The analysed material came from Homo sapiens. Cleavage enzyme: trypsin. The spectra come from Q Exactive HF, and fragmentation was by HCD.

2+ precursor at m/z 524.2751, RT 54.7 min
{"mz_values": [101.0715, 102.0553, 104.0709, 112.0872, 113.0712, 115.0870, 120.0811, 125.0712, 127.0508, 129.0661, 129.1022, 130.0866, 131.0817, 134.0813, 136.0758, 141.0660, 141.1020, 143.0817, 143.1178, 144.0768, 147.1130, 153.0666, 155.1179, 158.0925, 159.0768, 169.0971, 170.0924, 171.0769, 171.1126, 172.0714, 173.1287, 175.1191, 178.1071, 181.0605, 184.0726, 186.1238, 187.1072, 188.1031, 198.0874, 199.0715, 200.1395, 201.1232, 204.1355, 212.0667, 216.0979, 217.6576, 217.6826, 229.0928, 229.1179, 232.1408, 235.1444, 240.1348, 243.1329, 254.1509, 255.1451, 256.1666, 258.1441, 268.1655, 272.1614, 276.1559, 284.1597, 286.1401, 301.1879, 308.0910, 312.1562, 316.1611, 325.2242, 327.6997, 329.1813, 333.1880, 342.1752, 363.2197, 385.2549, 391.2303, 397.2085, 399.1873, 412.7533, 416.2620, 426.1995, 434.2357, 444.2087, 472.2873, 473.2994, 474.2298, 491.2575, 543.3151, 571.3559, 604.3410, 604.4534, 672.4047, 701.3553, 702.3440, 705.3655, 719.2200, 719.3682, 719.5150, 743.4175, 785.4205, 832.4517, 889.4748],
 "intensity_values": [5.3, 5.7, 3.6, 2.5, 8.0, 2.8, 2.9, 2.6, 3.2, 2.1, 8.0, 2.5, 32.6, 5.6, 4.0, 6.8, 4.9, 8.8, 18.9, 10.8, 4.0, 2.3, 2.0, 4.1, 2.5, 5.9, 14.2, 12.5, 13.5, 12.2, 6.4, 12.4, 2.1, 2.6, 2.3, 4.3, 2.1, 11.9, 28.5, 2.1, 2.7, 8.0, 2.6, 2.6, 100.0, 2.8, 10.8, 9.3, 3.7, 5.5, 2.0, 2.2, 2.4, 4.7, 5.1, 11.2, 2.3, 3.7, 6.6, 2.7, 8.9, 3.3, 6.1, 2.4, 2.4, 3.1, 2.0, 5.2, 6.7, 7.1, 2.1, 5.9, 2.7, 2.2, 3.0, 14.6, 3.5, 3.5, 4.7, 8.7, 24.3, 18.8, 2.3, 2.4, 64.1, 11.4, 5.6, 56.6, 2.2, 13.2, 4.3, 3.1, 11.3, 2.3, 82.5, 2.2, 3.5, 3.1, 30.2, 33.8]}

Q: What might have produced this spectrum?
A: [Carbamidomethyl]-TGIDLGTTGR [good, 85%]

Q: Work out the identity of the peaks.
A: imm(R-NH3) (112.0872); a1 (131.0817); int GI-CO (143.1178); y1-NH3 (158.0925); b1 (159.0768); int GI (171.1126); y1 (175.1191); a2 (188.1031); b2-H2O (198.0874); int ID-CO (201.1232); b2 (216.0979); int ID (229.1179); y2 (232.1408); int LGT-H2O (254.1509); int LGT (272.1614); int GID (286.1401); a3 (301.1879); y3-NH3 (316.1611); b3 (329.1813); y3 (333.1880); b4-H2O (426.1995); y4 (434.2357); b4 (444.2087); y5-NH3 (474.2298); y5 (491.2575); y6 (604.3410); y7-H2O (701.3553); y7-NH3 (702.3440); y7 (719.3682); y8 (832.4517); y9 (889.4748)